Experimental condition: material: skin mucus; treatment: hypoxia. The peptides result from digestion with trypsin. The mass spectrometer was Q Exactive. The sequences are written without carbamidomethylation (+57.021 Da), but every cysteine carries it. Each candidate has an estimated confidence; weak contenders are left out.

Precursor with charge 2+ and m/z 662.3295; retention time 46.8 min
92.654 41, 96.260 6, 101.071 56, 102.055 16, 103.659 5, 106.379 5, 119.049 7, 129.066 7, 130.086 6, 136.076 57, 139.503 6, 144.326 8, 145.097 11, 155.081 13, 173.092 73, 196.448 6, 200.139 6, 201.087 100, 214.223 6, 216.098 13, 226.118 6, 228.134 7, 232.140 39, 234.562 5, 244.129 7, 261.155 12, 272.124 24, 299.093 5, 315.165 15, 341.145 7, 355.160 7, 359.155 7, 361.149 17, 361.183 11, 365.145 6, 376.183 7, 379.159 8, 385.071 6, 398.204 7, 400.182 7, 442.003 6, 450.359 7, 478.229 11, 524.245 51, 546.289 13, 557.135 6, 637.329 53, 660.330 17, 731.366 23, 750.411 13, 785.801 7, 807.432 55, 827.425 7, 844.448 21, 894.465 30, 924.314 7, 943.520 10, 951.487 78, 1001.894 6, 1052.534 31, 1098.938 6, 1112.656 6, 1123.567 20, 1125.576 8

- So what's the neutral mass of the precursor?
  By the relation M = (m/z − 1.00728) × 2, M is 1322.644 Da.

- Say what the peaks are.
  y2 +GR (232.14), y3 +E (361.18), y4 +Y (524.25), y5 +I (637.33), y6 +L (750.41), y7 +G (807.43), y8 +S (894.47), y9 +G (951.49), y10 +T (1052.53), y11 +A (1123.57), b2 +AE (201.09), b3 +A (272.12), b4-H2O (355.16), a2 (173.09), a3 (244.13), int. GSGL (315.17), int. EATG (359.16), E immonium (102.06), Y immonium (136.08)

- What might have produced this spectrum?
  {"AEATGSGLIYEGR": "very high"}
Probable co-eluting peptide: YSQVLANGLDNK, charge 2, m/z 661.34; its peaks: y2 (261.16), y3 (376.18), b3 (379.16), b4 (478.23), y5 (546.29), y6 (660.33), y7 (731.37), y8 (844.45), y9 (943.52)